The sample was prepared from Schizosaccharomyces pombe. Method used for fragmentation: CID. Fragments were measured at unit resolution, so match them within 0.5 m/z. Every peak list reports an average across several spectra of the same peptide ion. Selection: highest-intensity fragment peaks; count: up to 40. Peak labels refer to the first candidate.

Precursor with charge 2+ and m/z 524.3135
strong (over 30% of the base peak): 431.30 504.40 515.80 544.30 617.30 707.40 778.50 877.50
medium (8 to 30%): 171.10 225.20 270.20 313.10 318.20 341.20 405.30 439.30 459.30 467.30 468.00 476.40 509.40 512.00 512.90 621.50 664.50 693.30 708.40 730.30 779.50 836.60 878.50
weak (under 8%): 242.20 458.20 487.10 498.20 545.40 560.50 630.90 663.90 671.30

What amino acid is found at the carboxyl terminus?
The residue is lysine (K).

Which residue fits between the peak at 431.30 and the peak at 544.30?
The match is leucine or isoleucine (L/I): gap 113.00, residue mass 113.08.

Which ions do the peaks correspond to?
318.20 is y3 +NGK, 431.30 is y4 +I, 544.30 is y5 +I, 707.40 is y6 +Y, 778.50 is y7 +A, 877.50 is y8 +V, 439.30 is y8^2+, 171.10 is b2 +VA, 270.20 is b3 +V, 341.20 is b4 +A, 504.40 is b5 +Y, 617.30 is b6 +I, 730.30 is b7 +I, 242.20 is a3, 545.40 is y5 isotope, 708.40 is y6 isotope, 779.50 is y7 isotope, 878.50 is y8 isotope

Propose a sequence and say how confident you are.
1. VAVAYIINGK: 0.99

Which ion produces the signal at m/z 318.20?
The identity of the m/z 318.20 peak is y3: the last 3 residues (NGK), charge 1+.

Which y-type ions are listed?
y3, y4, y5, y6, y7 and y8.

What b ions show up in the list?
b2, b3, b4, b5, b6 and b7.

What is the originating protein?
Adenylosuccinate synthetase (ade2, Q02787), residues 352 to 361.